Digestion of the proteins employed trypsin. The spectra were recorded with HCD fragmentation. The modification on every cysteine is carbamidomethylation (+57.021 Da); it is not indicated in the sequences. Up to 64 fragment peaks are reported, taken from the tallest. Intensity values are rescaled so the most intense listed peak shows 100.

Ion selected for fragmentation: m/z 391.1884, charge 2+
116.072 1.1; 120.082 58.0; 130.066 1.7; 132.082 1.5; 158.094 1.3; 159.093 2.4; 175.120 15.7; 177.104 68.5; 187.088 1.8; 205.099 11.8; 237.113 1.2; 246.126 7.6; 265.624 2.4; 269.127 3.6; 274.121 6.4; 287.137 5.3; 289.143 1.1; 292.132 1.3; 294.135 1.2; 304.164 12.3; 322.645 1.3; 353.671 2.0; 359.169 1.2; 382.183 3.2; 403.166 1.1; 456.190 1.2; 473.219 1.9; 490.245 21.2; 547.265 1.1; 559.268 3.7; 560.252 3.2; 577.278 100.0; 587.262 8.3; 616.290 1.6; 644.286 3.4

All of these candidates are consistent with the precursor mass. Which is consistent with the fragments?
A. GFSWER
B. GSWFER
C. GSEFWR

A fits best.

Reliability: 90%
What each peak is: y1 175.120 | y2 304.164 | y3 490.245 | y4 577.278 | y4^2 289.143 | b2 205.099 | b3 292.132 | y1-NH3 158.094 | y2-NH3 287.137 | y3-NH3 473.219 | y4-H2O 559.268 | y4-NH3 560.252 | y5-H2O^2 353.671 | b2-H2O 187.088 | b3-H2O 274.121 | a2 177.104 | precursor-H2O^2 382.183 | int SWE 403.166 | F immonium 120.082 | W immonium 159.093